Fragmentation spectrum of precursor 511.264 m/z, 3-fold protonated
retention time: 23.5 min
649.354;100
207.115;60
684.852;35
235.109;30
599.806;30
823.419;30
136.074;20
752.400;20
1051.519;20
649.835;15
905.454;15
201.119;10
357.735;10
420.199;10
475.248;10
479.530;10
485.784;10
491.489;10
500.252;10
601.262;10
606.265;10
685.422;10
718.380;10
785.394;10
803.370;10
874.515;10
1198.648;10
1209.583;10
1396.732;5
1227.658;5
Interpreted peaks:
  752.400 y6
  823.419 y7 +A
  599.806 y10^2 +FDL
  649.354 y11^2 +V
  684.852 y12^2 +A
  235.109 b2 +YA
  207.115 a2
  136.074 Imm-Y
Leading candidate: YAVFDLAEGKQYK [fairly high, 90%]
Formula: C72H106N16O21; Intensity explained: 58%; Backbone bonds with an ion: 5 of 12; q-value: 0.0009; Measured neutral mass: 1530.770 Da

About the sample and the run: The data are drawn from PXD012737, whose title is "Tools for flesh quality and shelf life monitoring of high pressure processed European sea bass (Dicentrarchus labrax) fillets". Derived from Dicentrarchus labrax. The study tests how high pressure processing (600 MPa, 25 °C, 5 min) affects the quality and shelf life of European sea bass fillets stored at 2 °C, compared with unprocessed control fillets. Label-free SWATH-MS proteomics was run on pooled myofibrillar and sarcoplasmic protein extracts from control and processed fillets after short-term and long-term storage. Sample conditions: run type: pooled QC. Peptides were produced with trypsin as the protease. Acquired on TripleTOF 5600.